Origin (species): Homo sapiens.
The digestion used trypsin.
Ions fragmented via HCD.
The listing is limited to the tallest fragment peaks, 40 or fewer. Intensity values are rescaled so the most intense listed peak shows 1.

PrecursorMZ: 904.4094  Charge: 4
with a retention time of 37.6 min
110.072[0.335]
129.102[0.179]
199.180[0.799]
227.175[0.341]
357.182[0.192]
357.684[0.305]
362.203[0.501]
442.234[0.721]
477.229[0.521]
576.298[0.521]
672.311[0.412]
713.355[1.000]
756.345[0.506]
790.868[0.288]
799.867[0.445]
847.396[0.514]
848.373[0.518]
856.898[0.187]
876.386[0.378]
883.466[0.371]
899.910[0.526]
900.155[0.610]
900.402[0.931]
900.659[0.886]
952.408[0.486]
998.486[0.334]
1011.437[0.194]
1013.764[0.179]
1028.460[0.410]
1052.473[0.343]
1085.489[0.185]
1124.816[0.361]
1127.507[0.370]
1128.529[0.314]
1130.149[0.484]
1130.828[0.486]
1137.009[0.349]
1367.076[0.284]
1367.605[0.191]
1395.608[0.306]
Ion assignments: imm(H) = 110.072, y1-H2O = 129.102, a2 = 199.180, b2 = 227.175, y6²⁺ = 357.182, y3 = 362.203, y8²⁺ = 442.234, y4 = 477.229, y5 = 576.298, y12²⁺ = 672.311, y6 = 713.355, b13²⁺ = 756.345, b14²⁺ = 799.867, b15-H2O²⁺ = 847.396, y8 = 883.466, b16²⁺ = 899.910, p-NH3⁴⁺ = 900.155, p-NH3⁴⁺ iso1 = 900.402, p-NH3⁴⁺ iso2 = 900.659, y17²⁺ = 952.408, y9 = 998.486, b18²⁺ = 1028.460, y19²⁺ = 1052.473, b10-NH3 = 1127.507, y30³⁺ = 1130.149
Plausible peptides:
  ILDELDKDDSTHESLSQESESEEDGIHVDSQK	0.90
Mods: none | Molecular formula: C147H232N40O66 | Theoretical neutral mass: 3613.6027 Da | Mass error: +1.6 ppm | Backbone bonds with an ion: 13 of 31 | Protein match: RNA polymerase II-associated protein 3 (RPAP3, Q9H6T3) | Position in protein: 101-132 | Precursor neutral mass: 3613.608 Da | Order not shown by the fragments: D3-E13, Q17-E18, S19-E20, S21-E23, G25-I26, S30-K32